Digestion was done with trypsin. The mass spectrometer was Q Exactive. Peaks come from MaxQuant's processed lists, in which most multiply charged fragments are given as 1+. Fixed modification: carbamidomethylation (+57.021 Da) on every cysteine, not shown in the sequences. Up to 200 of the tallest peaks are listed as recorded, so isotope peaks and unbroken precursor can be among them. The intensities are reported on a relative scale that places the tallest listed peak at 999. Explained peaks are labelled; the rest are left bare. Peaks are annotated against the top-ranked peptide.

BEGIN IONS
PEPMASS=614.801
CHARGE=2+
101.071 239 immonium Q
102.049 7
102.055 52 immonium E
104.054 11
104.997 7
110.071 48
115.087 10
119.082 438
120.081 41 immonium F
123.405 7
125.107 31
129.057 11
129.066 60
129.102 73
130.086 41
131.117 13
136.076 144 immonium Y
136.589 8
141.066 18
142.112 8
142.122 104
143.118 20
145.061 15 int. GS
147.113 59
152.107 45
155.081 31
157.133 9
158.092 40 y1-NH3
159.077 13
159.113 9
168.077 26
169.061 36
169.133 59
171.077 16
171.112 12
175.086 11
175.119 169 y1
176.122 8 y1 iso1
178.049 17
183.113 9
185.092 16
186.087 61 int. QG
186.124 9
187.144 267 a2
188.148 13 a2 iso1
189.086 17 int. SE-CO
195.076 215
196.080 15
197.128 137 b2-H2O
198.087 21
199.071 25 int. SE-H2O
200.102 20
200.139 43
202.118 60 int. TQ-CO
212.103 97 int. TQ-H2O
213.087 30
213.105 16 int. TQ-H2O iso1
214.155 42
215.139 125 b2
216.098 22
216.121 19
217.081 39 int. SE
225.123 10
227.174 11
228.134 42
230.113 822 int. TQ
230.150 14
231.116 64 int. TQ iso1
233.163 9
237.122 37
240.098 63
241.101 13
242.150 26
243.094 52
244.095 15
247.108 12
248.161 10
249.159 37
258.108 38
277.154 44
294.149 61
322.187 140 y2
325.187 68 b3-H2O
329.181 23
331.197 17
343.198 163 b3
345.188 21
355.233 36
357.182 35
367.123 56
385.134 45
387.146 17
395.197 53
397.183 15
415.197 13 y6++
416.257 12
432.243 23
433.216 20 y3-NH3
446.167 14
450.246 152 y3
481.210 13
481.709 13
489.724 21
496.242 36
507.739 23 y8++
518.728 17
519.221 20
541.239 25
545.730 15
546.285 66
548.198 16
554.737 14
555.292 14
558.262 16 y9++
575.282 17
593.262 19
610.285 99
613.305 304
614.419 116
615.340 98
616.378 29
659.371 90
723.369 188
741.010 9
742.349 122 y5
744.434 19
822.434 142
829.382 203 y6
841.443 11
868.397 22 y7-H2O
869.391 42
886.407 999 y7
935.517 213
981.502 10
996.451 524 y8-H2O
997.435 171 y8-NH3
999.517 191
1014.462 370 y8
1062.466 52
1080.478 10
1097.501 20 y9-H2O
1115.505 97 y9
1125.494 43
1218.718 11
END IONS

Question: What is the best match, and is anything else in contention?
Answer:
1) LTQGSEYQFR - very strong, 99%

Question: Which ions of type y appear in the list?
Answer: y1, y2, y3, y5, y6, y7, y8 and y9.